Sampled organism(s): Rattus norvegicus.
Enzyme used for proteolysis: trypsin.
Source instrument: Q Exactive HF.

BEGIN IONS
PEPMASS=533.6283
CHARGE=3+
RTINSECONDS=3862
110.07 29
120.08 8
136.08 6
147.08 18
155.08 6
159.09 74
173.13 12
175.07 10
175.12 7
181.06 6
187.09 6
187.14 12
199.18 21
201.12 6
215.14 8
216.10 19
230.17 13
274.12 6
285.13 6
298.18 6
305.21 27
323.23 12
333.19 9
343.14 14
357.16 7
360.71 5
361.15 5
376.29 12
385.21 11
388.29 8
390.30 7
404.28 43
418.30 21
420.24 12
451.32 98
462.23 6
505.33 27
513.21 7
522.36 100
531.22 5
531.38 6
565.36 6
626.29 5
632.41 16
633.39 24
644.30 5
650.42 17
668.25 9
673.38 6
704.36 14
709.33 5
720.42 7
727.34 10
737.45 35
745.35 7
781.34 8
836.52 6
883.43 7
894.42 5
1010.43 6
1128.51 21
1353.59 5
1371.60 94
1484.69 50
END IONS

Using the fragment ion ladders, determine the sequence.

Given a precursor m/z of 533.6283 and a charge of 3+, the neutral mass equals 1597.863 Da.

Reading the y ions from the C-terminus, with water plus a proton (19.018) as the start:
y1 451.32: +432.30 = K(+304.21)
y2 522.36: +71.04 = A
y3 650.42: +128.06 = Q
y4 737.45: +87.03 = S
y5 836.52: +99.07 = V
Remainder from the last y ion to MH+: 762.35 = a gap, left open

b ions, from the N-terminus, starting at a proton (1.007):
b2 175.07: +174.06 = perhaps S + S
b3 361.15: +186.08 = W

Between the cleavages of b 361.15 and y 836.52, by the precursor mass: 402.21 = a gap, left open

These steps get as far as [174.06]W[402.21]VSQAK[TMTpro], leaving the gaps open.

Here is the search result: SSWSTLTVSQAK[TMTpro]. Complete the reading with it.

- SS: calculated 174.064, observed 174.06
- STLT: calculated 402.211, observed 402.21
Peptide mass: 1597.864 Da (calculated).

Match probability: 99%
What each peak is: y2 (522.36) | y1 (451.32) | imm(W) (159.09) | y4 (737.45) | tag ion (305.21) | y2-17 (505.33) | y3-17 (633.39) | SQ internal (216.10) | a2 (147.08) | y3 (650.42) | y3-18 (632.41) | b3-18 (343.14) | TV-28 internal (173.13) | TL-28 internal (187.14) | b2 (175.07) | TL internal (215.14) | b7-18 (745.35) | y4-17 (720.42) | TV internal (201.12) | y5 (836.52) | SW internal (274.12) | b3 (361.15) | b5-18 (531.22) | b6-18 (644.30) | y4-17^2 (360.71)